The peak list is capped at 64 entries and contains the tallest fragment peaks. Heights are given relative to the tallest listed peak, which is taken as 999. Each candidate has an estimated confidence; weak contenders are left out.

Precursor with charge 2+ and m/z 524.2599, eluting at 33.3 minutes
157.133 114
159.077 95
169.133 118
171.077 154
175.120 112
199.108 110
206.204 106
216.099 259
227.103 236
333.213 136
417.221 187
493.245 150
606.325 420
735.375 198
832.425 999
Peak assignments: {"199.108": "internal PE-CO", "216.099": "b2", "227.103": "internal PE", "333.213": "y3", "493.245": "y4", "606.325": "y5", "735.375": "y6", "832.425": "y7"}
Candidates:
1. TNPEIC(cam)SVK, probability 0.99
Chemical formula: C43H74N12O16S | Cleavages seen: 5 of 8 | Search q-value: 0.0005 | Protein: Mesencephalic astrocyte-derived neurotrophic factor homolog (THAPSDRAFT_21600, B8BWT8) | Measured neutral mass: 1046.505 Da

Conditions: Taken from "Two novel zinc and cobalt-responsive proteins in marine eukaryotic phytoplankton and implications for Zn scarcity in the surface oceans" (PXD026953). Digestion of the proteins employed trypsin. Source instrument: Q Exactive.